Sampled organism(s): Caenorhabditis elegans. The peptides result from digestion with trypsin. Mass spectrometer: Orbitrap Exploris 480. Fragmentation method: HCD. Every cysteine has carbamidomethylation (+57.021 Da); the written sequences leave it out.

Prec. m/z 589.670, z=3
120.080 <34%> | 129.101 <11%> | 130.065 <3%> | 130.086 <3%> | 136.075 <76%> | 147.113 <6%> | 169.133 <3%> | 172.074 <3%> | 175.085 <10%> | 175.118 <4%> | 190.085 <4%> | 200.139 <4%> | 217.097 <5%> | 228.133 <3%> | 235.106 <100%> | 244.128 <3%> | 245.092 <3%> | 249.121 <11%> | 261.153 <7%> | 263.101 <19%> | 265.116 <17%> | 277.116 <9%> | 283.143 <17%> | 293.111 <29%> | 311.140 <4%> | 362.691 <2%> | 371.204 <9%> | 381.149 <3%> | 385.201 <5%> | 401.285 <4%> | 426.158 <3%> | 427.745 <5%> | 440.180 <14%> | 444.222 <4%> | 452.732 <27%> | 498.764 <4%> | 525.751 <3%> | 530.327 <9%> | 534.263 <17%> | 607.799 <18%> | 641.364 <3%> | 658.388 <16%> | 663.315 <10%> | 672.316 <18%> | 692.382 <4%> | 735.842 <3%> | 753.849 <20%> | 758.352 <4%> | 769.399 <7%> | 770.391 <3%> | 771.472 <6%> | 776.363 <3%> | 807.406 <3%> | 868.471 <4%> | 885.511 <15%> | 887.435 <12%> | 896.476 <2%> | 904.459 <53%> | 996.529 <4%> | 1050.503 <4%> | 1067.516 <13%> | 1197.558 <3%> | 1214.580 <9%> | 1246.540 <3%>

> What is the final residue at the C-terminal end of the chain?
Arginine, written R.

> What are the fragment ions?
imm F at 120.08, y1 at 175.12, b6++ at 385.20, y3 at 401.29, b8++ at 498.76, y4 at 530.33, y5-NH3 at 641.36, y5 at 658.39, b6 at 769.40, y6 at 771.47, y7 at 885.51, b8 at 996.53

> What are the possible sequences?
FKHENIINIQEIIR (confidence 99%)

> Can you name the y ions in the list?
y1, y3, y4, y5, y6 and y7.